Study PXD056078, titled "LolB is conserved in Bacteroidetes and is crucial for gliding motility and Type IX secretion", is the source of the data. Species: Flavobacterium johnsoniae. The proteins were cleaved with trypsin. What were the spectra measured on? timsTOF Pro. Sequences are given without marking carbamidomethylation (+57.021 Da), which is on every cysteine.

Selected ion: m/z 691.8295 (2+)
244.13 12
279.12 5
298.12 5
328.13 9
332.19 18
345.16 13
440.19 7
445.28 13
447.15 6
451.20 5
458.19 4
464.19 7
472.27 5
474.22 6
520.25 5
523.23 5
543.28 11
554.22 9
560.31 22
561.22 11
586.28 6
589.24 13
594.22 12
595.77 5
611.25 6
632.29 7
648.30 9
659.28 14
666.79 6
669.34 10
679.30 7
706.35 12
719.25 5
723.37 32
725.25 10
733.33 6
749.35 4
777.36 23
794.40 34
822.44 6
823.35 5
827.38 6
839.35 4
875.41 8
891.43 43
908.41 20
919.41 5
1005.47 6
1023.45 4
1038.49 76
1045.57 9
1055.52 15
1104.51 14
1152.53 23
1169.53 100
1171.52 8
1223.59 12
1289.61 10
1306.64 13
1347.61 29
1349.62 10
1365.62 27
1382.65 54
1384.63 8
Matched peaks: 1169.53: y10, 1038.49: y9, 1382.65: p, 891.43: y8, 794.40: y7, 723.37: y6, 560.31: y5, 332.19: y3, 345.16: b3, 445.28: y4, 589.24: b5, 244.13: y2-NH3, 706.35: y6-NH3, 543.28: y5-NH3, 328.13: b3-NH3, 474.22: b4-H2O, 447.15: int. N[Ammonia-loss]AYD, 823.35: b7
Assignment: NVMFN[Ammonia-loss]AYDIANK 0.75